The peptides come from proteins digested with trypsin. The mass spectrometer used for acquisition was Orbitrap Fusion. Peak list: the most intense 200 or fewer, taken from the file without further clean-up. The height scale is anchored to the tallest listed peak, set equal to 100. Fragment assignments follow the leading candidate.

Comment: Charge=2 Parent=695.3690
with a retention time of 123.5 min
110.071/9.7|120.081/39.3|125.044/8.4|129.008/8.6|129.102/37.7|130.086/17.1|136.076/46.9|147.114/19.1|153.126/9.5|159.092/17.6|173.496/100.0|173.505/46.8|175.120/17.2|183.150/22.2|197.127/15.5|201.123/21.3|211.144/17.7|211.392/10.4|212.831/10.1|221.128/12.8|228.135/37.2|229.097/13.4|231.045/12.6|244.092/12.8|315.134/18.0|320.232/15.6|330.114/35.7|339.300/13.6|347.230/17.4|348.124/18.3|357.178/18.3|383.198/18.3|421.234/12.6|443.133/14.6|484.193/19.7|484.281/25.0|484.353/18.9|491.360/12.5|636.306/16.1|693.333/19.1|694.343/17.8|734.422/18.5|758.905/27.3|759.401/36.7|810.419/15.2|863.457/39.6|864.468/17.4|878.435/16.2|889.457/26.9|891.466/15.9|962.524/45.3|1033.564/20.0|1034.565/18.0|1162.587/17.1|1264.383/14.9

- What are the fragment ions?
    147.114 y1
  347.230 y3
  863.457 y7
  962.524 y8
  1033.564 y9
  228.135 b2
  357.178 b3
  129.102 y1-H2O
  130.086 y1-NH3
  315.134 internal NEA
  864.468 y7 isotope
  1034.565 y9 isotope

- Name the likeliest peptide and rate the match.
  INEAVEC(+58.01)LLSLK (firm, 99%)

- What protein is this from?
  Bifunctional glutamate/proline--tRNA ligase (EPRS1, P07814), residues 850 to 861.